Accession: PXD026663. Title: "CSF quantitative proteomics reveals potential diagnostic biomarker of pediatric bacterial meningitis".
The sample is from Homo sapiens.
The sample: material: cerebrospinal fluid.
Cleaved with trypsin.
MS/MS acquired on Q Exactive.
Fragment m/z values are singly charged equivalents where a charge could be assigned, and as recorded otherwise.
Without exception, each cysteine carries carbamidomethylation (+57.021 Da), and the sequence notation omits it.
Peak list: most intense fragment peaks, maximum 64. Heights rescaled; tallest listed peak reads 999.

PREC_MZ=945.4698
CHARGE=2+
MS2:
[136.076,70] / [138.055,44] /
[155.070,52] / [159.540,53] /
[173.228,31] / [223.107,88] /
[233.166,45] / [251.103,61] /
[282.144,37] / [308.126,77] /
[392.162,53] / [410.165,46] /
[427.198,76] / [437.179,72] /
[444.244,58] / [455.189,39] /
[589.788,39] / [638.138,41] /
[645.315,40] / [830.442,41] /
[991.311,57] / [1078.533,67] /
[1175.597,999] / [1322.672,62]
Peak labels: y11 at 1175.597, a2 at 223.107, b3 at 308.126, a4 at 427.198, b4-H2O at 437.179, Y immonium at 136.076, y10 at 1078.533, y12 at 1322.672, b2 at 251.103, y4 at 444.244, b4 at 455.189
Top hit: SYGFLFPPYLSSSPEAK
Estimated confidence: highly likely
Modified residues: none
Cleavages seen: 7 of 16
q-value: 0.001
Taxon: Homo sapiens
Observed mass: 1888.925 Da
Residues whose order the peaks leave open: S1-Y2, P8-S13, P14-K17